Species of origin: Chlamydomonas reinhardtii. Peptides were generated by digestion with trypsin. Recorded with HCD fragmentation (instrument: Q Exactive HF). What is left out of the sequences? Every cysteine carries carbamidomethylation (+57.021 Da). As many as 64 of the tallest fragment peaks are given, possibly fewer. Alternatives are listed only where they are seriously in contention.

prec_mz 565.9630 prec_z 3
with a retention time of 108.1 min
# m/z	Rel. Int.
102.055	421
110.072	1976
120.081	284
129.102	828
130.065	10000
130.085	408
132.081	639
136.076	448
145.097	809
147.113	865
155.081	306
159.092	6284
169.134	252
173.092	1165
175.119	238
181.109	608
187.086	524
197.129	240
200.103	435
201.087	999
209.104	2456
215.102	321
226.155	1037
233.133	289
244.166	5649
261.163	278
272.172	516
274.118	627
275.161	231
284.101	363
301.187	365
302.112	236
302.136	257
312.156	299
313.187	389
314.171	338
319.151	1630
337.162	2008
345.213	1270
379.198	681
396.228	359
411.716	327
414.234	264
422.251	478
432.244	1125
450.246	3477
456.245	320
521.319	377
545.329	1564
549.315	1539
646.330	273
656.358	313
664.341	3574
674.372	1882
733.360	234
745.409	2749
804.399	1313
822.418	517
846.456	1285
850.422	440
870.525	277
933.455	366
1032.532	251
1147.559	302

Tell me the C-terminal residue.
Lysine (K).

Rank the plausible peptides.
HAQLVDWTAELSTPK
Probability correct: 99%

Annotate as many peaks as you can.
102.055: imm(E) | 110.072: imm(H) | 129.102: y(1)-H2O | 130.085: y(1)-NH3 | 145.097: int. TA-CO | 147.113: y(1) | 155.081: int. TA-H2O | 159.092: imm(W) | 173.092: int. TA | 181.109: a(2) | 200.103: int. AQ | 201.087: int. AE | 209.104: b(2) | 215.102: int. VD | 226.155: y(2)-H2O | 244.166: y(2) | 274.118: int. DW-CO | 275.161: b(5)++ | 302.112: int. DW | 302.136: int. TAE | 313.187: int. AQL | 314.171: int. AEL | 319.151: b(3)-H2O | 337.162: b(3) | 345.213: y(3) | 414.234: y(4)-H2O | 422.251: a(4) | 432.244: y(4) | 450.246: b(4) | 456.245: int. QLVD | 521.319: a(5) | 545.329: y(5) | 549.315: b(5) | 646.330: b(6)-H2O | 656.358: y(6)-H2O | 664.341: b(6) | 674.372: y(6) | 745.409: y(7) | 846.456: y(8) | 850.422: b(7) | 933.455: b(8)-H2O | 1032.532: y(9) | 1147.559: y(10)